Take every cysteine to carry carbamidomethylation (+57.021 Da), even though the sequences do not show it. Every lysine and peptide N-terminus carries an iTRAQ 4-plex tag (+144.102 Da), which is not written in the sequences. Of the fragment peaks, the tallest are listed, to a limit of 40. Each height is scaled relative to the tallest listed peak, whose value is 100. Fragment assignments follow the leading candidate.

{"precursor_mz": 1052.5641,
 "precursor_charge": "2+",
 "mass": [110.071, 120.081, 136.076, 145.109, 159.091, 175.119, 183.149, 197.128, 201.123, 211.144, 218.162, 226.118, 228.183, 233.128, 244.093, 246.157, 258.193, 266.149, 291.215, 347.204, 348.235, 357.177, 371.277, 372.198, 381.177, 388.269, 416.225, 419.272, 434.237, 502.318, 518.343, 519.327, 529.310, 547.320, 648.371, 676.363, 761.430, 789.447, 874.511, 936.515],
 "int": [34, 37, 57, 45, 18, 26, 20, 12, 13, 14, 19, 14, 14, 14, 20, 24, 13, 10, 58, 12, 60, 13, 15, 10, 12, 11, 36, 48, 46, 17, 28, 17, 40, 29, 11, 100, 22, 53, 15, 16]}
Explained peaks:
- 291.215: y1
- 348.235: y2
- 419.272: y3
- 518.343: y4
- 761.430: y6
- 874.511: y7
- 246.157: b1
- 347.204: b2
- 434.237: b3
- 547.320: b4
- 676.363: b5
- 789.447: b6
- 936.515: b7
- 416.225: b3-H2O
- 529.310: b4-H2O
- 218.162: a1
- 519.327: a4
- 648.371: a5
- 201.123: int(SL)
- 244.093: int(NE)
- 357.177: int(LNE)
- 120.081: immonium F
- 136.076: immonium Y
- 145.109: cleaved tag
Top candidate: TTSLELFMYLNEVAGK
Est. probability: 0.99
PTMs: only the fixed ones
Formula: C90[13C]6H154N20[15N]2O28S
Calculated mass: 2103.1166 Da
Precursor mass error: -1.4 ppm
Share of listed intensity explained: 76%
Bonds covered: 13 of 15
Source protein: Argininosuccinate synthase (Ass1, P16460)

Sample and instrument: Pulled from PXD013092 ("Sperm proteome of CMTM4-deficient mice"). This sample is of Mus musculus origin. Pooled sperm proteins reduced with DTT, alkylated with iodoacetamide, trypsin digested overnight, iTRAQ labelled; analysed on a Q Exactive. Conditions of this sample: material: sperm; itraq mix: Cmtm4 knockout and wild type. Protease used: trypsin. Which instrument? Q Exactive.